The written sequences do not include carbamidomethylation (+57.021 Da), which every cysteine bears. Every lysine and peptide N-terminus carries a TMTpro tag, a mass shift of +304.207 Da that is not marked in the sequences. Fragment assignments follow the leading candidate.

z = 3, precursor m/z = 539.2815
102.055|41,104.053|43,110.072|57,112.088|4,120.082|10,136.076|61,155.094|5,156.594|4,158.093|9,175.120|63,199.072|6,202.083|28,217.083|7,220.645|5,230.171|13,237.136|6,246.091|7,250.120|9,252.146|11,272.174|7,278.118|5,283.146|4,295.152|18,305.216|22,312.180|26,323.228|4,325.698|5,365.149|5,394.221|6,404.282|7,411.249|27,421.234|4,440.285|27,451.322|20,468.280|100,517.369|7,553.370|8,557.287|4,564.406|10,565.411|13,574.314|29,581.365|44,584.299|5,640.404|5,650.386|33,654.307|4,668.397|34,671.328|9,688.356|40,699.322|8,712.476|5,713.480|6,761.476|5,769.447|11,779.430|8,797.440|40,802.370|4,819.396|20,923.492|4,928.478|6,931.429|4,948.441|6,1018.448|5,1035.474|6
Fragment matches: 102.055 (immonium E), 104.053 (immonium M), 110.072 (immonium H), 112.088 (immonium R-17), 136.076 (immonium Y), 156.594 (y2^2), 158.093 (y1-17), 175.120 (y1), 199.072 (internal SE-18), 217.083 (internal SE), 237.136 (internal VH), 246.091 (internal MN), 295.152 (y2-17), 305.216 (intact tag), 312.180 (y2), 394.221 (y3-17), 411.249 (y3), 440.285 (a1), 468.280 (b1), 553.370 (a2), 557.287 (y4-17), 574.314 (y4), 581.365 (b2), 640.404 (a3), 650.386 (b3-18), 668.397 (b3), 671.328 (y5-17), 688.356 (y5), 769.447 (a4), 779.430 (b4-18), 797.440 (b4), 802.370 (y6-17), 819.396 (y6), 928.478 (b5), 948.441 (y7), 1018.448 (y8-17), 1035.474 (y8)
Best hit: YLSEMNYVHR
Estimated probability: 0.99
Elemental formula: C66[13C]7H111N17[15N]2O20S
Calculated monoisotopic mass: 1614.8149 Da
Mass error: +4.8 ppm
Matched intensity: 80%
Bonds covered: 9 of 9

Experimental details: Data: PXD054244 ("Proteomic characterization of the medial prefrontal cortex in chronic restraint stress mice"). Sample species: Mus musculus. Medial prefrontal cortex lysed in SDS buffer with protease inhibitors, reduced with DTT, alkylated with iodoacetamide, acetone precipitated, digested, TMT labelled; LC-MS/MS on Orbitrap Fusion Lumos. Cleaved with trypsin. The instrument used was Orbitrap Fusion Lumos.